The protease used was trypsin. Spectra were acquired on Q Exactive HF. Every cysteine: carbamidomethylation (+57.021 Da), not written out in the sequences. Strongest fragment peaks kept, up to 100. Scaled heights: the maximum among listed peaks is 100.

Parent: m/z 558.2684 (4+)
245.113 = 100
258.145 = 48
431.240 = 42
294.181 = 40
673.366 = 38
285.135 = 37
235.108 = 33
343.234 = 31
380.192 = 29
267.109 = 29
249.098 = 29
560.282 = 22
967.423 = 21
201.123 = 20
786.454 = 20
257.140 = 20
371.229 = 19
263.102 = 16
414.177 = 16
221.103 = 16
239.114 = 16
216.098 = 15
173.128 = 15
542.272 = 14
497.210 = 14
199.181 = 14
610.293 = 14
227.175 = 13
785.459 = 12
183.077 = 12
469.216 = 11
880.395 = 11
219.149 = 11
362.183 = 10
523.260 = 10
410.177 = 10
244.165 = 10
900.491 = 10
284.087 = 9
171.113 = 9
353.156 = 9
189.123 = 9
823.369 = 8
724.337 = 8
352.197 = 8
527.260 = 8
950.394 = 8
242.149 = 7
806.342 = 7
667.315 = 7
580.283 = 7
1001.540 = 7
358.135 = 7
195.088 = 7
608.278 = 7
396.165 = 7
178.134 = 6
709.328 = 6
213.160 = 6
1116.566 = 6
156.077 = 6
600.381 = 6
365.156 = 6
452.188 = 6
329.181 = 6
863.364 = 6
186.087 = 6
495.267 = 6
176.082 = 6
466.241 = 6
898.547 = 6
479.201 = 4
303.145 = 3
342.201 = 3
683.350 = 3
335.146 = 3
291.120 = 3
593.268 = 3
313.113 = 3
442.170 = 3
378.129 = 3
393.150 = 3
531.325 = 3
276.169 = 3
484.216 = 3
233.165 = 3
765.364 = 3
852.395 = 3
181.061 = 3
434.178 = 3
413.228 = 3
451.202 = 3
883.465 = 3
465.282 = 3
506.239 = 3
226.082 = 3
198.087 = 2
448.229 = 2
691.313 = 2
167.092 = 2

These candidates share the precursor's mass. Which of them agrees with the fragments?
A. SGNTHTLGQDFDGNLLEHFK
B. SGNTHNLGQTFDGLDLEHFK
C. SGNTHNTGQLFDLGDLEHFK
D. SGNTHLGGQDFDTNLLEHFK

(D)

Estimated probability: 99%
Interpreted peaks:
ion	m/z
y3	431.24
y2	294.18
y5	673.37
LEH internal	380.19
y4	560.28
b10	967.42
y6	786.45
EHF internal	414.18
y4-H2O	542.27
b5	497.21
b6	610.29
a5	469.22
LEH-H2O internal	362.18
GNTH internal	410.18
y7	900.49
NTH internal	353.16
b8	724.34
THL internal	352.20
LEHF internal	527.26
b10-NH3	950.39
b7	667.32
y8	1001.54
GGQD internal	358.14
EHF-H2O internal	396.17
y9	1116.57
TNL internal	329.18
NTHL internal	466.24
b5-H2O	479.20
NTH-H2O internal	335.15
b6-NH3	593.27
DFD internal	378.13
y2-H2O	276.17
b10^2	484.22
b9	852.40
y3-H2O	413.23
y7-NH3	883.47